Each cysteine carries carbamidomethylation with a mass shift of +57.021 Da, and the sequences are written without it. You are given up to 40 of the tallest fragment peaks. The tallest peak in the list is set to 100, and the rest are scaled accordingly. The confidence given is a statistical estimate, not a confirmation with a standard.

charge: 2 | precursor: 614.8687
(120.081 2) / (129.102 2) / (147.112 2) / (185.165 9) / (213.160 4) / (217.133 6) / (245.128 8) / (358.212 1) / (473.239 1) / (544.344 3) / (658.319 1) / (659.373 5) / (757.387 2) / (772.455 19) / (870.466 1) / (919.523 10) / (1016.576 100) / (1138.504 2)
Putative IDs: {"LVPFLDGQVIK": "99%"}
Molecular formula: C59H97N13O15 | Calculated mass: 1227.7227 Da | Error: +0.1 ppm | Intensity explained: 97% | Backbone bonds with an ion: 7 of 10 | Measured neutral mass: 1227.723 Da
Peak labels: y1 = 147.112, y5 = 544.344, y6 = 659.373, y7 = 772.455, y8 = 919.523, y9 = 1016.576, b2 = 213.160, b8 = 870.466, y1-H2O = 129.102, a2 = 185.165, int(PF-CO) = 217.133, int(PF) = 245.128, int(PFL) = 358.212, int(PFLD) = 473.239, int(PFLDGQ) = 658.319, F immonium = 120.081

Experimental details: The protease here was trypsin. The experiment used Orbitrap Fusion Lumos as its mass spectrometer. Charge deconvolution was applied to those fragments whose charge was readable.